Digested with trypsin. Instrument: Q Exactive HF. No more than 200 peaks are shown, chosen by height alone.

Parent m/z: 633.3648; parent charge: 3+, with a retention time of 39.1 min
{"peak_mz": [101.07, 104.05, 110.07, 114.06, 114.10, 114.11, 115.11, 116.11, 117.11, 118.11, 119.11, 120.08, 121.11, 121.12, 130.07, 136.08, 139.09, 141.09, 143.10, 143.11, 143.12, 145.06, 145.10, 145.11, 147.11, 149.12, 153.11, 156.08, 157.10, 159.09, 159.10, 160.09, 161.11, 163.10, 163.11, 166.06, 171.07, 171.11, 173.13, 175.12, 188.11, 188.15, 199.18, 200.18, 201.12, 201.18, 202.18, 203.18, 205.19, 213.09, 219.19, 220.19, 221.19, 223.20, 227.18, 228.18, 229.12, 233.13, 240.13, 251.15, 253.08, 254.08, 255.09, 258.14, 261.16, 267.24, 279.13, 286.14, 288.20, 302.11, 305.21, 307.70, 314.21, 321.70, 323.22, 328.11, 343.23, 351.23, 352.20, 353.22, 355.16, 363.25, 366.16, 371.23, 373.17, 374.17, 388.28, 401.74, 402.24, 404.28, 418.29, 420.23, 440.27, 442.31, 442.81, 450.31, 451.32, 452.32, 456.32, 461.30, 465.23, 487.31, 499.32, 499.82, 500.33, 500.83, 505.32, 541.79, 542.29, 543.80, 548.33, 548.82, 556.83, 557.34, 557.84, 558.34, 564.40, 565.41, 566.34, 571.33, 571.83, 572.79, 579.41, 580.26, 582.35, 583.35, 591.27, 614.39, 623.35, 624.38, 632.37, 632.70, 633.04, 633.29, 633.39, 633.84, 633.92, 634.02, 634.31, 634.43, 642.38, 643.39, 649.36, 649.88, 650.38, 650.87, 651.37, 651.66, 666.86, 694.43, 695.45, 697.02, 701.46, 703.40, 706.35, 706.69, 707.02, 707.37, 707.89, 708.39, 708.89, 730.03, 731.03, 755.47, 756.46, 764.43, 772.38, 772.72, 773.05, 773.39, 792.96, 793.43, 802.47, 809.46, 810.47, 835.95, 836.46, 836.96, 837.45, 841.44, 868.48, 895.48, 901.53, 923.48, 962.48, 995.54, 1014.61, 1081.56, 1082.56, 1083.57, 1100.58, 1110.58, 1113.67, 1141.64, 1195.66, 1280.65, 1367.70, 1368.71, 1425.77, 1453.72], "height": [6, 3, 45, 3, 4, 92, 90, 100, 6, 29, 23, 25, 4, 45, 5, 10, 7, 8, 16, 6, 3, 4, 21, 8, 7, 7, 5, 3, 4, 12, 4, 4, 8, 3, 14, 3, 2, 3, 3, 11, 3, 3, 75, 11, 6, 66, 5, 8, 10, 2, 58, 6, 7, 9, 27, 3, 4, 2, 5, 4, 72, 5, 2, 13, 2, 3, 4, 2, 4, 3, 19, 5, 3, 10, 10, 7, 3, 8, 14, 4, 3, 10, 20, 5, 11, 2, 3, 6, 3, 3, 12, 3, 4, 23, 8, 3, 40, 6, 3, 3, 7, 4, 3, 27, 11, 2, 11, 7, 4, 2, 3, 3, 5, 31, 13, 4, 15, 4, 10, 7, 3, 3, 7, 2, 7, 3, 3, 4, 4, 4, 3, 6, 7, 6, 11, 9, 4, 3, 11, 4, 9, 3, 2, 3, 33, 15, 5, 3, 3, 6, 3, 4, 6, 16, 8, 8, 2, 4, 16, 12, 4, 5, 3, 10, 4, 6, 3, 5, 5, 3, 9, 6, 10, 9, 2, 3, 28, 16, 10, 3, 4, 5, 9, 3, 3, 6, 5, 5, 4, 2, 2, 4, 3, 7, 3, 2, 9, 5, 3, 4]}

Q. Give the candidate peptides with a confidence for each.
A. LLSGLDWDDK(+304.21)K(+304.21)
Match confidence: 99%

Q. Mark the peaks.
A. 114.10 -> reporter, 114.11 -> reporter, 115.11 -> reporter, 116.11 -> reporter, 117.11 -> reporter, 118.11 -> reporter, 119.11 -> reporter, 121.11 -> reporter, 121.12 -> reporter, 159.09 -> immonium W, 199.18 -> a2, 200.18 -> a2+i, 227.18 -> b2, 228.18 -> b2+i, 240.13 -> internal LSG-H2O, 258.14 -> internal LSG, 314.21 -> b3, 343.23 -> a4, 353.22 -> b4-H2O, 371.23 -> b4, 373.17 -> internal SGLD, 374.17 -> internal SGLD+i, 442.31 -> y2^2, 442.81 -> y2^2+i, 451.32 -> y1, 499.82 -> y3^2, 500.33 -> y3^2+i, 500.83 -> y3^2+2i, 548.33 -> y4-H2O^2, 548.82 -> y4-NH3^2, 557.34 -> y4^2, 557.84 -> y4^2+i, 558.34 -> y4^2+2i, 650.38 -> y5^2, 650.87 -> y5^2+i, 707.89 -> y6^2, 708.39 -> y6^2+i, 708.89 -> y6^2+2i, 764.43 -> y7^2, 836.46 -> y9^2, 836.96 -> y9^2+i, 1113.67 -> y4

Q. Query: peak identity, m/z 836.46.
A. m/z 836.46 is identified as y9^2, representing the last 9 residues (SGLDWDDKK), charge 2+.

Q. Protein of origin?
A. Beta-1,3-glucan-binding protein (P81182), residues 922 to 932.

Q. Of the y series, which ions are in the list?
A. y1, y2, y3, y4, y5, y6, y7 and y9.